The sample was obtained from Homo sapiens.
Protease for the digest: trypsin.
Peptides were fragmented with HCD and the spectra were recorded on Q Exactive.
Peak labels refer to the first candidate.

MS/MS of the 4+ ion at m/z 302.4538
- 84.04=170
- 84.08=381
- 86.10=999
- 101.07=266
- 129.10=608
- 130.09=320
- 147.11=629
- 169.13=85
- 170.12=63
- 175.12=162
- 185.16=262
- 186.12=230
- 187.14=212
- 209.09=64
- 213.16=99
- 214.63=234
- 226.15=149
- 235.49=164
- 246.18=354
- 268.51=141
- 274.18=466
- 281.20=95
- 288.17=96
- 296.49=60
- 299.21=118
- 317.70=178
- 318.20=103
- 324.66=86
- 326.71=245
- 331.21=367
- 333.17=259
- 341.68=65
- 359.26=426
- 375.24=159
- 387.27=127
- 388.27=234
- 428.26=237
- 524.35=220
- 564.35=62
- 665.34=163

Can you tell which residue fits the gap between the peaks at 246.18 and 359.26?
The spacing of 113.08 matches leucine or isoleucine (L/I), whose residue mass is 113.08.

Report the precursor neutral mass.
By the relation M = (m/z − 1.00728) × 4, M is 1205.786 Da.

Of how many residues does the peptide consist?
The peptide has 11 residues.

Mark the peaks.
147.11: y1 +K | 246.18: y2 +V | 359.26: y3 +I | 186.12: b2 +GK | 299.21: b3 +L | 524.35: b5 +PK | 326.71: b6 2+ +Q | 375.24: b7 2+ +P | 129.10: y1-H2O | 130.09: y1-NH3 | 281.20: b3-H2O | 317.70: b6-H2O 2+ | 185.16: internal-VI-CO | 213.16: internal-VI | 226.15: internal-PK | 84.04: immonium Q-NH3 | 84.08: immonium K-NH3 | 86.10: immonium L/I | 101.07: immonium Q

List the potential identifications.
GKLPKQPVIVK
Match probability: 99%
Could also be: n/a

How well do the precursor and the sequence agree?
m/z (calc) = 302.4538; error = +0.1 ppm.

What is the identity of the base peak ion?
The peak at m/z 86.10 comes from immonium L/I, that is, the immonium ion of leucine or isoleucine.

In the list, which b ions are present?
b2, b3, b5, b6 and b7.